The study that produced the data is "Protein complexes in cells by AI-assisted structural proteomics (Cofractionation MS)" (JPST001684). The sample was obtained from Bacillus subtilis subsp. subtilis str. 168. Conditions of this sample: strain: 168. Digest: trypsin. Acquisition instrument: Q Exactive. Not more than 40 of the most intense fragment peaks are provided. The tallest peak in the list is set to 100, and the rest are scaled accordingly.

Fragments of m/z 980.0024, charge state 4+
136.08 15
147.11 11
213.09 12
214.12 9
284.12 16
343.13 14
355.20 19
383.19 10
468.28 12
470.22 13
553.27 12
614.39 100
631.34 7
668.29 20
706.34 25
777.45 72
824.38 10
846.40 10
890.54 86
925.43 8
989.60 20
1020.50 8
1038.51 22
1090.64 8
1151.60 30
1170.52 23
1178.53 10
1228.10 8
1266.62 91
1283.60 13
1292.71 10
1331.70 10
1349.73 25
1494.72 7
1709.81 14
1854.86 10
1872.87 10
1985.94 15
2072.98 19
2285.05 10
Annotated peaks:
614.39: y6
1266.62: b11
890.54: y8
777.45: y7
1151.60: b10
1349.73: y13
1038.51: b9
989.60: y9
668.29: b5
2072.98: b18
355.20: internal-PGTV
284.12: internal-PDA
1985.94: b17
136.08: Imm-Y
1709.81: b15
213.09: internal-DP
553.27: b4
468.28: internal-PGTVI
147.11: y1
1854.86: b16-H2O
1331.70: y13-H2O
1872.87: b16
383.19: internal-PDAV
824.38: b7
2285.05: b20
1292.71: y12
846.40: b15-H2O(2+)
1228.10: b22(2+)
1020.50: b9-H2O
925.43: b8
1090.64: y10
1494.72: b13
Possible sequences:
1) RHMQN[Deamidated]GVTLIDPMNTYISPDAVIGSDTVIYPGTVIK [95%]
Theoretical neutral mass: 3915.9751 Da
Mass error: +1.4 ppm
Matched intensity: 86%
Backbone bonds with an ion: 22 of 35
From protein: Bifunctional protein GlmU (glmU, P14192)
Residues: 247-282
Protein's organism: Bacillus subtilis
Order not fixed by the main ion series: R1-Q4, G6-V7, P12-M13, N14-T15, P19-D20, A21-V22, S25-D26, P31-I35